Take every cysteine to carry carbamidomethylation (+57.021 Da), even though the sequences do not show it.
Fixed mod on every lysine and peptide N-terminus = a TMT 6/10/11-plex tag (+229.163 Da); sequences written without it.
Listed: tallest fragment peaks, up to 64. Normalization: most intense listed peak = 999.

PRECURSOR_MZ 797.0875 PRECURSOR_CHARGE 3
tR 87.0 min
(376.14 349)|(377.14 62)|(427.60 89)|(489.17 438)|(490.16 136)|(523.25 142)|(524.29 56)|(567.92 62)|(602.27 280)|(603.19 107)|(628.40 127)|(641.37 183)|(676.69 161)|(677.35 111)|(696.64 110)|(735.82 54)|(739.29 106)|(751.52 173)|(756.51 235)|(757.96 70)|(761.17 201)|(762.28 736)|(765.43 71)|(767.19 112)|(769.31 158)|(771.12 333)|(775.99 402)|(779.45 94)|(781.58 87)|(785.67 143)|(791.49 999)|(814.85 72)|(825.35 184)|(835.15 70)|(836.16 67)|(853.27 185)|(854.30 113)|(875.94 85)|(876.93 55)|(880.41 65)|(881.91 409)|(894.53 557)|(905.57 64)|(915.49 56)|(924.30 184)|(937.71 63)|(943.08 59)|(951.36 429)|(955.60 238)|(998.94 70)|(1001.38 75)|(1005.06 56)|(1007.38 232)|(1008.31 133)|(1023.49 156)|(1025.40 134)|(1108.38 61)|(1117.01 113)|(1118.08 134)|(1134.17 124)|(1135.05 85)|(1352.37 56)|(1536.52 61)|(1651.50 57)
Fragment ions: 376.14 [y1+ +K] | 489.17 [y2+ +I] | 602.27 [y3+ +L] | 739.29 [y4+ +H] | 853.27 [y5+ +N] | 427.60 [y5++] | 924.30 [y6+ +A] | 628.40 [y9++ +FAL] | 814.85 [y12++ +DEE] | 1023.49 [y16++] | 761.17 [b5+] | 1134.17 [b8+ +DEE] | 641.37 [b9++ +F] | 1352.37 [b10+ +A] | 676.69 [b10++] | 1536.52 [b12+ +LA] | 769.31 [b12++] | 894.53 [b14++ +NH] | 951.36 [b15++ +L] | 1007.38 [b16++ +I] | 377.14 [y1+ 13C] | 490.16 [y2+ 13C] | 603.19 [y3+ 13C] | 854.30 [y5+ 13C] | 1135.05 [b8+ 13C]
Suggested sequence: DGMLDDEEFALANHLIK
Match confidence: firm, 99%
Not ruled out: none found
Mods: only the fixed ones | Precursor mass error: +0.2 ppm | Cleavages seen: 11 of 16 | Species: Mus musculus | Observed mass: 2388.241 Da | Order taken from the database: G2-D5, D6-E8

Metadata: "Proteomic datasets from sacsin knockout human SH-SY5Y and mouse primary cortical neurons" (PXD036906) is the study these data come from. organism=Mus musculus. The peptides come from proteins digested with trypsin. The fragmentation method was CID. Fragment tolerance: 0.5 m/z.